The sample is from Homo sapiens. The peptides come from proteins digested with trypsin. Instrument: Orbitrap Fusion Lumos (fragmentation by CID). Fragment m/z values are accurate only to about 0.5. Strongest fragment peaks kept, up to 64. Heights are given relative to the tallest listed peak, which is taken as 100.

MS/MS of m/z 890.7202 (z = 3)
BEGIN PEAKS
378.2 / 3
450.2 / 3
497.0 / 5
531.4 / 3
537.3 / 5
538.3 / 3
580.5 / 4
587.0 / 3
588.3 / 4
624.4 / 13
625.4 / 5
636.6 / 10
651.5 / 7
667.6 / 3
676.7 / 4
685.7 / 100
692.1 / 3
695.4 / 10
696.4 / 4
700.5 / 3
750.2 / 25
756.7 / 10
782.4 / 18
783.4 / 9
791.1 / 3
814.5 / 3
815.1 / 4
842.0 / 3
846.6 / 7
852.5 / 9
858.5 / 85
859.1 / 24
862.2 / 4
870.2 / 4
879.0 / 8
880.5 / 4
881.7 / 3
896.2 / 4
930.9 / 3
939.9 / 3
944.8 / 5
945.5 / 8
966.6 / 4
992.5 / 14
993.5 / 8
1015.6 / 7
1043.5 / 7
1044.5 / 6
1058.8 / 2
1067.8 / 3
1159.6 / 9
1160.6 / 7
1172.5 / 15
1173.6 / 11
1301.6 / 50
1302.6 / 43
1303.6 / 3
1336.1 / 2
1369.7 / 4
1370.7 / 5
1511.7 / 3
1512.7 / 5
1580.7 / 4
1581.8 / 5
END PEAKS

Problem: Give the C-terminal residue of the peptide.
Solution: Arginine (R).

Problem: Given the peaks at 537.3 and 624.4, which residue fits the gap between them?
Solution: A gap of 87.1 fits serine (S), residue mass 87.0.

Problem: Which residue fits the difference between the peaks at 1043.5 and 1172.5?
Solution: The distance between the peaks is 129.0, which fits the residue mass of glutamate (E), 129.0.

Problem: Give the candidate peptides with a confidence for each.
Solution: (tmt)-C(cam)SDNSSYEEPLS(ph)PISASSSTSR
Probability: 0.99
Alternatives: none

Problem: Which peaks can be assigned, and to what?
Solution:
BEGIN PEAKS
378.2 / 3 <unknown>
450.2 / 3 <y4>
497.0 / 5 <unknown>
531.4 / 3 <y11-H3PO4++>
537.3 / 5 <y5>
538.3 / 3 <unknown>
580.5 / 4 <y11++>
587.0 / 3 <unknown>
588.3 / 4 <unknown>
624.4 / 13 <y6>
625.4 / 5 <y6 isotope>
636.6 / 10 <y13-H3PO4++ or y12++>
651.5 / 7 <unknown>
667.6 / 3 <unknown>
676.7 / 4 <unknown>
685.7 / 100 <y13++>
692.1 / 3 <unknown>
695.4 / 10 <y7>
696.4 / 4 <y7 isotope>
700.5 / 3 <unknown>
750.2 / 25 <y14++>
756.7 / 10 <b11++>
782.4 / 18 <y8>
783.4 / 9 <y8 isotope>
791.1 / 3 <b12-H3PO4++>
814.5 / 3 <y15++>
815.1 / 4 <unknown>
842.0 / 3 <unknown>
846.6 / 7 <unknown>
852.5 / 9 <a6>
858.5 / 85 <precursor-H3PO4+++>
859.1 / 24 <unknown>
862.2 / 4 <unknown>
870.2 / 4 <unknown>
879.0 / 8 <unknown>
880.5 / 4 <b6>
881.7 / 3 <unknown>
896.2 / 4 <unknown>
930.9 / 3 <unknown>
939.9 / 3 <unknown>
944.8 / 5 <unknown>
945.5 / 8 <unknown>
966.6 / 4 <unknown>
992.5 / 14 <y10>
993.5 / 8 <y10 isotope>
1015.6 / 7 <unknown>
1043.5 / 7 <b7>
1044.5 / 6 <unknown>
1058.8 / 2 <unknown>
1067.8 / 3 <unknown>
1159.6 / 9 <y11>
1160.6 / 7 <y11 isotope>
1172.5 / 15 <b8>
1173.6 / 11 <b8 isotope>
1301.6 / 50 <b9>
1302.6 / 43 <b9 isotope>
1303.6 / 3 <unknown>
1336.1 / 2 <unknown>
1369.7 / 4 <y13>
1370.7 / 5 <a10>
1511.7 / 3 <b11>
1512.7 / 5 <unknown>
1580.7 / 4 <b12-H3PO4>
1581.8 / 5 <unknown>
END PEAKS

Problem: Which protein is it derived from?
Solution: Polyhomeotic-like protein 2 (PHC2, Q8IXK0), residues 740 to 761.